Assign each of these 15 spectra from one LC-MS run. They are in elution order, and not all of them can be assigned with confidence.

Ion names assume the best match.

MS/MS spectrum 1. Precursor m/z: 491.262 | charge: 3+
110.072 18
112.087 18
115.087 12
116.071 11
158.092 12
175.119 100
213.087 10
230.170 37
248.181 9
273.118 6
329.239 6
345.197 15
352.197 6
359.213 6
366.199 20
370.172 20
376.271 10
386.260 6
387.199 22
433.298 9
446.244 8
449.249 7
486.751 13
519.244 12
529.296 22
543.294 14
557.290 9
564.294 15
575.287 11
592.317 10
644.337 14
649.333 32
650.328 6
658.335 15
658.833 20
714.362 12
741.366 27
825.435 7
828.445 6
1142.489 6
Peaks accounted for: none made
Call: unassigned

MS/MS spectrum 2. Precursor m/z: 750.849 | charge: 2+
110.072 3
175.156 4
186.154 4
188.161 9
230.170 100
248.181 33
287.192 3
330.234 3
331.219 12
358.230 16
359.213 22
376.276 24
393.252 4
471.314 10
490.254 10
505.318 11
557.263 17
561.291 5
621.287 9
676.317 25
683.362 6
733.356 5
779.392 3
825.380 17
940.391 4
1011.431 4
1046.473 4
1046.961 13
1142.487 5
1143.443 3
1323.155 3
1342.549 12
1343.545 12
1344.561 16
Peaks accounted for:
ion	m/z
y(1) +K[+229.1629]	376.276
y(2) +E	505.318
y(4) +C[+57.0215]C[+57.0215]	825.380
y(7) +MAD	1142.487
b(1) +[+229.1629]-E	359.213
b(2) +M	490.254
b(3) +A	561.291
b(4) +D	676.317
a(1)	331.219
tag ion	230.170
Call: [+229.1629]-EMADC[+57.0215]C[+57.0215]EK[+229.1629]
Confidence: firm
Close rivals: n/a

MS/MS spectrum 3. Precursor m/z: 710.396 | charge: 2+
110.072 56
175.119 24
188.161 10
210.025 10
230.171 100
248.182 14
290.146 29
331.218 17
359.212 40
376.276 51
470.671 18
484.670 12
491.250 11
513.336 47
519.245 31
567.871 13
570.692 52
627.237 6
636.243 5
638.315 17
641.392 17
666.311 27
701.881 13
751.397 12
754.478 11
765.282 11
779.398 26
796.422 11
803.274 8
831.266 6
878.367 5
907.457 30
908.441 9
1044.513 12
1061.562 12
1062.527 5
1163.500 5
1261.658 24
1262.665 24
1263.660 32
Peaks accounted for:
ion	m/z
y(1) +K[+229.1629]	376.276
y(2) +H	513.336
y(3) +Q	641.392
y(4) +L	754.478
b(1) +[+229.1629]-E	359.212
b(2) +C[+57.0215]	519.245
b(3) +F	666.311
b(4) +L	779.398
b(5) +Q	907.457
b(6) +H	1044.513
a(1)	331.218
a(2)	491.250
a(3)	638.315
a(4)	751.397
parent-NH3²⁺	701.881
imm H	110.072
tag ion	230.171
Call: [+229.1629]-EC[+57.0215]FLQHK[+229.1629]
Confidence: firm
Close rivals: n/a

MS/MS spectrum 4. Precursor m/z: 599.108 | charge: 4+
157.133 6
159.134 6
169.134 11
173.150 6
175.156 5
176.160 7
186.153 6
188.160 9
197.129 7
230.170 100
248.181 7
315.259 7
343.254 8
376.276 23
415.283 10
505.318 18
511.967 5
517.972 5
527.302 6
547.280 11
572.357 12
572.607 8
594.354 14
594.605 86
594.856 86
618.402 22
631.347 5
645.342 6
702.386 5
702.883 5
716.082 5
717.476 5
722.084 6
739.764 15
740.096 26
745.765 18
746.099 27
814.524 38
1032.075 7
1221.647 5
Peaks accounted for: none made
Call: not identified

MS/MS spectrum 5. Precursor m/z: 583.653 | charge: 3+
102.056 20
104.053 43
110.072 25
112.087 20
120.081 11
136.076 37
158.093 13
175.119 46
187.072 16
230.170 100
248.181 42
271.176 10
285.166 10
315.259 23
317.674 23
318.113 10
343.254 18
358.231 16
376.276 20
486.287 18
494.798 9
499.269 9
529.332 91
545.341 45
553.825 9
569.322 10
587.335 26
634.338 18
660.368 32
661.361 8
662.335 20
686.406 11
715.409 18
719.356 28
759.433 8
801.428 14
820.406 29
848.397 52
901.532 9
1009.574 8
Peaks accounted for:
ion	m/z
y(1) +R	175.119
y(5)	545.341
y(6) +D	660.368
y(7) +V	759.433
b(1) +[+229.1629]-Q	358.231
b(2) +Q	486.287
b(3) +T	587.335
b(4) +V	686.406
b(5) +D	801.428
y(1)-NH3	158.093
y(2)-NH3	271.176
b(3)-H2O	569.322
imm R-NH3	112.087
tag ion	230.170
Call: [+229.1629]-QQTVDTSVDGVTIR at M+1
Confidence: firm
Close rivals: n/a

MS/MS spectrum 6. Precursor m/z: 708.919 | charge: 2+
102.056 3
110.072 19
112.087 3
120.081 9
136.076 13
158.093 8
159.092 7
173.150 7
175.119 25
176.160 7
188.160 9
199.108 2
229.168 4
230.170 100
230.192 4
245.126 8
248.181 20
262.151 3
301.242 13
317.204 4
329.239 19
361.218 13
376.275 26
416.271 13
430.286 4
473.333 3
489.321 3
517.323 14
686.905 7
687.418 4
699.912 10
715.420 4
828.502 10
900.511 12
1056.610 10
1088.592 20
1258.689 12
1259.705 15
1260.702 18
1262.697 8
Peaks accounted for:
ion	m/z
y(1) +R	175.119
y(2) +S	262.151
y(3) +V	361.218
y(8)	900.511
y(10) +ST	1088.592
b(1) +[+229.1629]-V	329.239
b(2) +S	416.271
b(3) +T	517.323
b(5) +PT	715.420
b(6) +L	828.502
b(8) +VE	1056.610
y(1)-NH3	158.093
y(2)-NH3	245.126
a(1)	301.242
a(3)	489.321
parent-H2O²⁺	699.912
imm E	102.056
imm R-NH3	112.087
tag ion	230.170
Call: [+229.1629]-VSTPTLVEVSR
Confidence: firm
Close rivals: n/a

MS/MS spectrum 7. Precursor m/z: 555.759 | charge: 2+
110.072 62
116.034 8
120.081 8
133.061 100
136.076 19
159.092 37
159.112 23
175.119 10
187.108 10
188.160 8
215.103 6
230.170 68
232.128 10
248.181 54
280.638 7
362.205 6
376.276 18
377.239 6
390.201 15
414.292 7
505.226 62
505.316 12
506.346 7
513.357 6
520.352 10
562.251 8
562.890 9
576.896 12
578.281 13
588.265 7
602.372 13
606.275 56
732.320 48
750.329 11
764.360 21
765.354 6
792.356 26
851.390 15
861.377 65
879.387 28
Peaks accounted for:
ion	m/z
y(1) +N	133.061
y(2) +V	232.128
b(1) +[+229.1629]-C[+57.0215]	390.201
b(2) +D	505.226
b(3) +T	606.275
b(4) +W	792.356
b(5) +S	879.387
y(1)-NH3	116.034
y(2)-NH3	215.103
b(3)-H2O	588.265
b(5)-H2O	861.377
a(1)	362.205
a(3)	578.281
a(4)	764.360
a(5)	851.390
int(SV-CO)	159.112
int(SV)	187.108
imm W	159.092
tag ion	230.170
Call: [+229.1629]-C[+57.0215]DTWSVN
Confidence: firm
Close rivals: n/a

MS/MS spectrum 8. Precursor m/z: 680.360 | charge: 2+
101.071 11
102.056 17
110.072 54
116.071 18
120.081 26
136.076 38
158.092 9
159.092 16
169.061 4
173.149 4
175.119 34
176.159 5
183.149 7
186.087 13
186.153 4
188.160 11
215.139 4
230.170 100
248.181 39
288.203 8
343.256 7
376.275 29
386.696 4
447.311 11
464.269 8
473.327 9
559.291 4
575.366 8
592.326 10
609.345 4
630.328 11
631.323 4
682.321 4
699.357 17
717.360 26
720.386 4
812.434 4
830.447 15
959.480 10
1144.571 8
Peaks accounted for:
ion	m/z
y(1) +P	116.071
y(2) +V	215.139
b(3) +[+229.1629]-AEE	559.291
b(4) +A	630.328
b(5) +S	717.360
b(6) +L	830.447
b(7) +E	959.480
b(9) +GQ	1144.571
b(5)-H2O	699.357
b(6)-H2O	812.434
imm Q	101.071
imm E	102.056
tag ion	230.170
Call: [+229.1629]-AEEASLEGQVP at M+1
Confidence: firm
Close rivals: n/a

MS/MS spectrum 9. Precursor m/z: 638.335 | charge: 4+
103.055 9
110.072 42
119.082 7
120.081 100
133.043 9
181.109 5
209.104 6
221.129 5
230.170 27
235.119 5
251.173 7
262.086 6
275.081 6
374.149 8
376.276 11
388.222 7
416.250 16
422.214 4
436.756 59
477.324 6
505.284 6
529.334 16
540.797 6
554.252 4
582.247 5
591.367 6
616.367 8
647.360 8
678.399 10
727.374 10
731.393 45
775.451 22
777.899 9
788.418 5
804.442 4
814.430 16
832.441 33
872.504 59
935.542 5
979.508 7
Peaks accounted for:
ion	m/z
y(1) +K[+229.1629]	376.276
y(2) +T	477.324
y(3) +N	591.367
y(4) +S	678.399
y(5) +P	775.451
y(6) +P	872.504
y(6)²⁺	436.756
y(7)²⁺ +H	505.284
y(10)²⁺ +NVA	647.360
y(11)²⁺ +C[+57.0215]	727.374
y(12)²⁺ +T	777.899
b(1) +[+229.1629]-W	416.250
b(2) +L	529.334
b(3) +S	616.367
int(AH-CO)	181.109
int(AH)	209.104
int(HP)	235.119
int(TC[+57.0215])	262.086
int(C[+57.0215]N)	275.081
int(C[+57.0215]NV)	374.149
int(NVAH)	422.214
imm H	110.072
imm F	120.081
imm C(cam)	133.043
tag ion	230.170
Call: [+229.1629]-WLSETFTC[+57.0215]NVAHPPSNTK[+229.1629] at M+3
Confidence: firm
Close rivals: n/a

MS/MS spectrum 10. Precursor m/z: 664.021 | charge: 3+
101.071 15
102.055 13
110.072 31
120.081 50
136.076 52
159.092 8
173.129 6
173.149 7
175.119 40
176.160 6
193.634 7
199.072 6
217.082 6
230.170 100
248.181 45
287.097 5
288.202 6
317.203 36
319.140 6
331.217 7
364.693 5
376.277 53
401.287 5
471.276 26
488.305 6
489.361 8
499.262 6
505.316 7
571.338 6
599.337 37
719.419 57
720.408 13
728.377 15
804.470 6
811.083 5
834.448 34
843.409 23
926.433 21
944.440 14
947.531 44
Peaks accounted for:
ion	m/z
y(1) +R	175.119
y(2) +I	288.202
y(3) +I	401.287
y(6) +GNF	719.419
y(7) +N[+0.9840]	834.448
y(8) +L	947.531
b(1) +[+229.1629]-S	317.203
b(3) +PG	471.276
b(4) +Q	599.337
b(5) +E	728.377
b(6) +D	843.409
b(7)-H2O	926.433
a(4)	571.338
int(DT-H2O)	199.072
int(DT)	217.082
int(N[+0.9840]GN)	287.097
int(GNF)	319.140
imm Q	101.071
imm E	102.055
imm F	120.081
tag ion	230.170
Call: [+229.1629]-SPGQEDTVLN[+0.9840]GNFIIR
Confidence: good
Close rivals: n/a

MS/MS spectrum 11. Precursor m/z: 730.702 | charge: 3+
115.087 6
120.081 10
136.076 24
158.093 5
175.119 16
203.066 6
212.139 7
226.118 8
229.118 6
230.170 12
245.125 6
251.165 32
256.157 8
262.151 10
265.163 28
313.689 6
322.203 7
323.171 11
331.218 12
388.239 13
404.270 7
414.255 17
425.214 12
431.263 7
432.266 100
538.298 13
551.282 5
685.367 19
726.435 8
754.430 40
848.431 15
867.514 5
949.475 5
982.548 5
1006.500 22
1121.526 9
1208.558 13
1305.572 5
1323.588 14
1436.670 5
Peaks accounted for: none made
Call: no peptide assigned

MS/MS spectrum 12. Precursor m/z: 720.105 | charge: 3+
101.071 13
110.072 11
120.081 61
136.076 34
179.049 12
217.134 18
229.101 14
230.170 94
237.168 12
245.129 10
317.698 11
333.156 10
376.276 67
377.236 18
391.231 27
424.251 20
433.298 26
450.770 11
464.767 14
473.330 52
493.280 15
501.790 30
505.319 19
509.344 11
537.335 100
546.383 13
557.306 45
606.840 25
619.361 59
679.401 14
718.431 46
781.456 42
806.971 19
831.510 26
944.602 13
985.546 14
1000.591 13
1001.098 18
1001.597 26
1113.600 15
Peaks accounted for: none made
Call: unidentified

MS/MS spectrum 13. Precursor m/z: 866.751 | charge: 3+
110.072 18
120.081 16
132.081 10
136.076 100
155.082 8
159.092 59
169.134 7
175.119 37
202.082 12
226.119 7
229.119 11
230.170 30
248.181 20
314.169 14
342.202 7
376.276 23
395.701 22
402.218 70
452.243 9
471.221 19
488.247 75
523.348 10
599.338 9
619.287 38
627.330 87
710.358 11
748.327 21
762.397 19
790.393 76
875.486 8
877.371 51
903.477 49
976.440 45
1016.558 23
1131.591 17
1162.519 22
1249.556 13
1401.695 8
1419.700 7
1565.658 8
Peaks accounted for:
ion	m/z
y(1) +R	175.119
y(4) +PSE	488.247
y(5) +M	619.287
y(6) +E	748.327
y(7) +E	877.371
y(8) +V	976.440
b(2) +[+229.1629]-GD	402.218
b(4) +PQ	627.330
b(5) +Y	790.393
b(6) +L	903.477
b(7) +L	1016.558
b(8) +D	1131.591
b(11) +SNS	1419.700
y(4)-NH3	471.221
b(11)-H2O	1401.695
a(4)	599.338
a(5)	762.397
a(6)	875.486
int(SN)	202.082
int(PQ)	226.119
int(LD)	229.119
int(LLD)	342.202
imm Y	136.076
imm W	159.092
tag ion	230.170
Call: [+229.1629]-GDPQYLLDSNSW[+15.9949]VEEMPSER at M+1
Confidence: good
Close rivals: n/a

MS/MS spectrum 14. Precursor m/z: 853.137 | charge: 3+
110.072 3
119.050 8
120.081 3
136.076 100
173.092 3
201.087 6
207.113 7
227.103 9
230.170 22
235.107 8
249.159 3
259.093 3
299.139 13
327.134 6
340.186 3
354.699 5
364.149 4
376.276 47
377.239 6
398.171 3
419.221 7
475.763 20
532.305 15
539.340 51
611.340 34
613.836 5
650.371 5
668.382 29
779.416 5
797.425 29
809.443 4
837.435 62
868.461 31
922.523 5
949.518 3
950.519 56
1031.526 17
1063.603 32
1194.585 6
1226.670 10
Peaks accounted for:
ion	m/z
y(1) +K[+229.1629]	376.276
y(2) +Y	539.340
y(8)²⁺	611.340
b(14)²⁺	868.461
y(3)-NH3²⁺	354.699
imm Y	136.076
tag ion	230.170
Call: [+229.1629]-DPRSNPRLNGGVWGPWYK[+229.1629]
Confidence: speculative
Close rivals: [+229.1629]-EAK[+229.1629]EM[+15.9949]IMSVLDTK[+229.1629]SN[+0.9840]R at M+1 (speculative)

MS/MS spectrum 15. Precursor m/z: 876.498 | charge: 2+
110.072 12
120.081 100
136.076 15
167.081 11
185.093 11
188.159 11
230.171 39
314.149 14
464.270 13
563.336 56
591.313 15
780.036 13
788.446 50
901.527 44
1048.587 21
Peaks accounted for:
ion	m/z
y(6)	591.313
b(2) +[+229.1629]-FS	464.270
b(3) +V	563.336
b(6) +PAG	788.446
b(7) +I	901.527
b(8) +F	1048.587
int(PS-H2O)	167.081
int(PS)	185.093
imm F	120.081
tag ion	230.171
Call: [+229.1629]-FSVPAGIFIPSFGAL
Confidence: good
Close rivals: n/a

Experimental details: Organism: Felis catus. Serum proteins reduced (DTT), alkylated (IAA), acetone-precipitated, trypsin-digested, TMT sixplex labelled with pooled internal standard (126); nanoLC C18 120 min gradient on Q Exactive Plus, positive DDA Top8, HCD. Sample conditions: material: serum. Digestion of the proteins employed trypsin.